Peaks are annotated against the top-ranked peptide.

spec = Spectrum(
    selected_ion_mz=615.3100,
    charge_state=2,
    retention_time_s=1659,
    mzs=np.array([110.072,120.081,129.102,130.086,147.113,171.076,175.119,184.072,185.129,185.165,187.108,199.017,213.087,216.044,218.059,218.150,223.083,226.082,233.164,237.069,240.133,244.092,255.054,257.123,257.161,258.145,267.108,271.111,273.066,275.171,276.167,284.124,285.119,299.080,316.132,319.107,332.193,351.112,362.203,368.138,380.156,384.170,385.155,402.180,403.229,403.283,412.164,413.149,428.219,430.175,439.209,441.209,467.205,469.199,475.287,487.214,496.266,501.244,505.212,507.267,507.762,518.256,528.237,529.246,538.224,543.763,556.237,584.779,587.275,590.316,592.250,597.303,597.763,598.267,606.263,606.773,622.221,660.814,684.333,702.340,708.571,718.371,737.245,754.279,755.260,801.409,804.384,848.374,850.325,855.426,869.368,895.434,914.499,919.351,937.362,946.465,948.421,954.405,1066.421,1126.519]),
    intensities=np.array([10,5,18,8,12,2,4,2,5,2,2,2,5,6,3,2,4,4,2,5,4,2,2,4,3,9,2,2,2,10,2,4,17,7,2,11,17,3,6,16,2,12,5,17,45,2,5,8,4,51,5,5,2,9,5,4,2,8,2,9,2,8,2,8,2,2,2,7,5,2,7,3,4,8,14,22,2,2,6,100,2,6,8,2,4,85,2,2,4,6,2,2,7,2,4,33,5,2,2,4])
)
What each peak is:
| m/z | ion |
|---|---|
| 147.113 | y_1 |
| 218.150 | y_2 |
| 275.171 | y_3 |
| 332.193 | y_4 |
| 403.229 | y_5 |
| 518.256 | y_6 |
| 702.340 | y_8 |
| 801.409 | y_9 |
| 914.499 | y_10 |
| 316.132 | b_2 |
| 129.102 | y_1-18 |
| 130.086 | y_1-17 |
| 257.161 | y_3-18 |
| 258.145 | y_3-17 |
| 684.333 | y_8-18 |
| 597.303 | b_5-18 |
| 244.092 | internal DAG |
| 257.123 | internal AGGA |
| 284.124 | internal PDA |
First choice: [Acetyl]-C[Carbamidomethyl]IIVSPDAGGAK, probability 99%
Mods: acetylation on the N-terminus and carbamidomethylation on C1
Chemical formula: C52H88N14O18S
Theoretical neutral mass: 1228.6122 Da
Measured neutral mass: 1228.605 Da

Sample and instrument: Species of origin: Homo sapiens. Fragmentation technique: HCD.